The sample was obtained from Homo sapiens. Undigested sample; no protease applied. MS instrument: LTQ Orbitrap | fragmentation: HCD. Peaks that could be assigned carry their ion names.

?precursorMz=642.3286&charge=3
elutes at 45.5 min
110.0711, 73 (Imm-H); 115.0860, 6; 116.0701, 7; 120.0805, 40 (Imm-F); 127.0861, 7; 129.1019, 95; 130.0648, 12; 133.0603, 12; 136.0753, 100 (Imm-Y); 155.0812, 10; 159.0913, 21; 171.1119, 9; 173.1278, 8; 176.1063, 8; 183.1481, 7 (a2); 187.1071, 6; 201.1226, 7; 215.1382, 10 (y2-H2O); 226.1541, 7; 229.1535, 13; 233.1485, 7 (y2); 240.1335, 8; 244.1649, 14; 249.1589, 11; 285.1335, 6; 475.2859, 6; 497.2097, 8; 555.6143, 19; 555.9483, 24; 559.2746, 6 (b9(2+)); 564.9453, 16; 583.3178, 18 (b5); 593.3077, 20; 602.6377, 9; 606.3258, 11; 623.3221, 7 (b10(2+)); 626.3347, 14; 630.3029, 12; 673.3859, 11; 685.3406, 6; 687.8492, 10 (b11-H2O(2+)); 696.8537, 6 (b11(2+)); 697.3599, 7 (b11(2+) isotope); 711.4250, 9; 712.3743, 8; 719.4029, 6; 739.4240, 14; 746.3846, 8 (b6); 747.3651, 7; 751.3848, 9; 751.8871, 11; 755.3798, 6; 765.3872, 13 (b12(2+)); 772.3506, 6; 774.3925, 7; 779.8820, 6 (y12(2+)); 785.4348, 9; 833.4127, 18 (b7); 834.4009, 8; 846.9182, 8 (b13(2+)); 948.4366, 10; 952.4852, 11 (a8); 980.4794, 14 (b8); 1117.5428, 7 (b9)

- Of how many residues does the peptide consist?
  A total of 15 residues.

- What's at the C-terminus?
  The residue is threonine (T).

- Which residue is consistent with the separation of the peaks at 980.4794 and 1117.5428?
  Observed difference: 137.0634. Matching residue: histidine (H). Residue mass: 137.0589.

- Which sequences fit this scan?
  {"LPRTDYSFHKFHYLT": 0.99}

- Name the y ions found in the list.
  y2 and y12.

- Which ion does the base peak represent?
  That's Imm-Y at m/z 136.0753, in other words the immonium ion of tyrosine.